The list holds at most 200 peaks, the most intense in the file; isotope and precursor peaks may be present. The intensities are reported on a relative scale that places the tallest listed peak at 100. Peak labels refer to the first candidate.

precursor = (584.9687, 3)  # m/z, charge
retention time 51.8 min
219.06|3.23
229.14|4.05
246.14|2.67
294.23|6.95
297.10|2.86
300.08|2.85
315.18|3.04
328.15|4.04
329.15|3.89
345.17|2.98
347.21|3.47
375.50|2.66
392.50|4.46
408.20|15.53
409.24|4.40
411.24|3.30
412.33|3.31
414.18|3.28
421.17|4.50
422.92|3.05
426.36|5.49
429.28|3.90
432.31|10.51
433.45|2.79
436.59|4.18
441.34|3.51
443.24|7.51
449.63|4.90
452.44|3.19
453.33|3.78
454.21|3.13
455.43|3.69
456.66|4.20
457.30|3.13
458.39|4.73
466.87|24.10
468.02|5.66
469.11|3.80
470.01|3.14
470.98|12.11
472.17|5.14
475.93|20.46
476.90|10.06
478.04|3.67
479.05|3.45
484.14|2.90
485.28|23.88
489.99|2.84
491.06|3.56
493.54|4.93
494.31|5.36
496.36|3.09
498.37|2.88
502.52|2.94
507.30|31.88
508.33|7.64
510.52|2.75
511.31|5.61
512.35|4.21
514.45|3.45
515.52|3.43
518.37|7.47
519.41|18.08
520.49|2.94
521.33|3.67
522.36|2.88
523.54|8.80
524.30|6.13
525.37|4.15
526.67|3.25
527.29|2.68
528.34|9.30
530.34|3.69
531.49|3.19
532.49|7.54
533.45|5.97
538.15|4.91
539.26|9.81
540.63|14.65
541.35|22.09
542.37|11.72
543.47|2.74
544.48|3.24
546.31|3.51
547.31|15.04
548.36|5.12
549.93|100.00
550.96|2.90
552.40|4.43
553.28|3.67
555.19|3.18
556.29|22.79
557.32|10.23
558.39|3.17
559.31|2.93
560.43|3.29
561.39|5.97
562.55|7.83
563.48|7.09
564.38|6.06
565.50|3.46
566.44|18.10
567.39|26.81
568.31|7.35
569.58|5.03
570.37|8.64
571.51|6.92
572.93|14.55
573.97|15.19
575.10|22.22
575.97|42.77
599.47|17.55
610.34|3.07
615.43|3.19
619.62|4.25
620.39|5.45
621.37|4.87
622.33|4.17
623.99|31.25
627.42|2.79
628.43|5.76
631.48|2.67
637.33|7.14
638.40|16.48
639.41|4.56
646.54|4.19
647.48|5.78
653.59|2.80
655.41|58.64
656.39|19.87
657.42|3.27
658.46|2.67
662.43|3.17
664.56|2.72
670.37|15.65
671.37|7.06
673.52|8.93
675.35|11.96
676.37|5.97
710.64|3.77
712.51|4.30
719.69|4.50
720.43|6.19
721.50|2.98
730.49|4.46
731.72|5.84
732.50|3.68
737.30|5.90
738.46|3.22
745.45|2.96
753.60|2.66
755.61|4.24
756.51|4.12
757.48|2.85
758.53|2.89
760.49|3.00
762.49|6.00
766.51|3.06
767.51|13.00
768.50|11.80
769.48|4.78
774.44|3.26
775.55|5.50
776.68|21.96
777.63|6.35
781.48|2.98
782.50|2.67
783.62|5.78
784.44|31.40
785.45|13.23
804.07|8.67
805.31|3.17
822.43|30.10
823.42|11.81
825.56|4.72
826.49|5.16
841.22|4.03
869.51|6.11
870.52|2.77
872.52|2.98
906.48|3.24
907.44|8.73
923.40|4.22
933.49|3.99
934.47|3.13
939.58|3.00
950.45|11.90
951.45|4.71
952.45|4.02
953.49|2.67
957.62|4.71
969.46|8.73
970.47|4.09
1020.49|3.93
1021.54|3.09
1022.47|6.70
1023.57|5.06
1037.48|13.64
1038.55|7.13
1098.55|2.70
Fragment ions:
294.23	y2
408.20	y3
507.30	y4
670.37	y5
1098.55	y9
549.93	y9^2
599.47	y10^2
315.18	b3
443.24	b4
556.29	b5
655.41	b6
623.99	b11^2
673.52	b12^2
804.07	b14^2
539.26	b5-NH3
638.40	b6-NH3
528.34	a5
485.28	y8^2 or b9^2
784.44	y6 or b7
969.46	y8 or b9
409.24	y3 isotope
508.33	y4 isotope
557.32	b5 isotope
639.41	b6-NH3 isotope
656.39	b6 isotope
671.37	y5 isotope
Match: LSNQLVEGQNYVNFK [high]
Mods: none
Chemical formula: C78H121N21O25
Theoretical neutral mass: 1751.8842 Da
Cleavages seen: 9 of 14
Observed mass: 1751.884 Da

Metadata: Cleaved with trypsin. Mass spectrometer: LTQ Orbitrap Velos. Fragmentation method: CID. The fragment scans are low resolution (about ±0.5 m/z).